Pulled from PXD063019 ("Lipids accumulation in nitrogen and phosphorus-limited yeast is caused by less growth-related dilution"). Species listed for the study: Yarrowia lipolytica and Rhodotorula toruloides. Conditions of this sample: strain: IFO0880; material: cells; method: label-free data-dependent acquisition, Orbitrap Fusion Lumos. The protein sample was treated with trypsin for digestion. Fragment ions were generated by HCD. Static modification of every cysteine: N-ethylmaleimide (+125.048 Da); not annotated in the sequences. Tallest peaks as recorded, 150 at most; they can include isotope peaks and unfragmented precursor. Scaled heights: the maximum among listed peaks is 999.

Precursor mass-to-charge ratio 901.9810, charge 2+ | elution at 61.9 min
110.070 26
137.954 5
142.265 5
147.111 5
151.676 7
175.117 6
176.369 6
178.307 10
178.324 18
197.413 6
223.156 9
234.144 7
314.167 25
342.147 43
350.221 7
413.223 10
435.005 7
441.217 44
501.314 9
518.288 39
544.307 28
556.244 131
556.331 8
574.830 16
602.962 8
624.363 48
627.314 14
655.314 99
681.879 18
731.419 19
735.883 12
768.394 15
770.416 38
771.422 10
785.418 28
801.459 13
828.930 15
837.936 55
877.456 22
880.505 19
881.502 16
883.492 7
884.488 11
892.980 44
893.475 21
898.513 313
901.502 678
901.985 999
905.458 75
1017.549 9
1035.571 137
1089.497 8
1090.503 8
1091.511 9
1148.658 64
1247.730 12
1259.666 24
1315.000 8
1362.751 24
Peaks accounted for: 110.070 imm(H), 147.111 y1, 234.144 y2, 342.147 b3, 350.221 int(VLH), 413.223 a4, 441.217 b4, 518.288 y9^2, 544.307 y5, 556.244 b5, 574.830 y10^2, 624.363 y11^2, 627.314 a6, 655.314 b6, 681.879 y12^2, 731.419 y13^2, 735.883 b13^2, 768.394 b7, 785.418 b14^2, 801.459 y7, 828.930 b15^2, 877.456 a8, 880.505 y8-H2O, 881.502 y8-H2O 13C, 892.980 prec-H2O^2, 893.475 prec-H2O^2 13C, 898.513 y8, 901.985 prec^2, 905.458 b8, 1017.549 y9-H2O, 1035.571 y9, 1148.658 y10, 1247.730 y11, 1259.666 b11, 1362.751 y12
Best match: (pyro)-QMVVDVLHPTRPNVSK, 99%
Modifications: cyclisation to pyroglutamate on the N-terminus | Formula: C79H131N23O23S | Monoisotopic mass: 1801.9509 Da | Precursor mass error: -1.9 ppm | Matched intensity: 72% | Cleavages seen: 11 of 15 | Residues whose order the peaks leave open: Q1-V3, T10-R11, P12-N13